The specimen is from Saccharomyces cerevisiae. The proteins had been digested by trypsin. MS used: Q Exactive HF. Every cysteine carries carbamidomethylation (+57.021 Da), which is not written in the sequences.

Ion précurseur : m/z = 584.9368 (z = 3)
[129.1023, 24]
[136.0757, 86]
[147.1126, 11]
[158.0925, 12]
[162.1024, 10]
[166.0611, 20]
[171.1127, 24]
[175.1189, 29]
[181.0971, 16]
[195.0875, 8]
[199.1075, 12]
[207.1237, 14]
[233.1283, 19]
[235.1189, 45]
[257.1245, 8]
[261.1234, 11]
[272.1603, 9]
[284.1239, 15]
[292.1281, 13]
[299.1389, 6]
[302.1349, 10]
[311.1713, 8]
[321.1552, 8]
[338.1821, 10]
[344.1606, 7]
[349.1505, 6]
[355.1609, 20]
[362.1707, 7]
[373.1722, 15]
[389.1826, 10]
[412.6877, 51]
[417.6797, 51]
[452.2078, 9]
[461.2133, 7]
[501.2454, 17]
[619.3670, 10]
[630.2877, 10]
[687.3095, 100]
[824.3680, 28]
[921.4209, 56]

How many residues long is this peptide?
Peptide length = 15 residues.

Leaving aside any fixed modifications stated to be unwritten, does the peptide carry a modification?
Modifications to report: none.

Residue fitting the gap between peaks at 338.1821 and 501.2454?
With a residue mass of 163.0633, tyrosine (Y) matches the gap of 163.0633.

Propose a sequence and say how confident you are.
TPYQGAVDPHGEYYR
How sure: 99%
Alternatives: none

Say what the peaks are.
136.08 → immonium Y
158.09 → y1-NH3
171.11 → a2
175.12 → y1
181.10 → b2-H2O
195.09 → internal HG
199.11 → b2
207.12 → internal PH-CO
233.13 → internal PY-CO
235.12 → internal PH
257.12 → internal QGA
261.12 → internal PY
292.13 → internal YQ
321.16 → y2-NH3
338.18 → y2
344.16 → y5++
349.15 → internal YQG
362.17 → b3
389.18 → internal PYQ
412.69 → y6++
452.21 → y7-H2O++
461.21 → y7++
501.25 → y3
630.29 → y4
687.31 → y5
824.37 → y6
921.42 → y7

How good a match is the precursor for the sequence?
With a calculated m/z of 584.9374, the error comes to -1.0 ppm.

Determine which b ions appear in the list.
b2 and b3.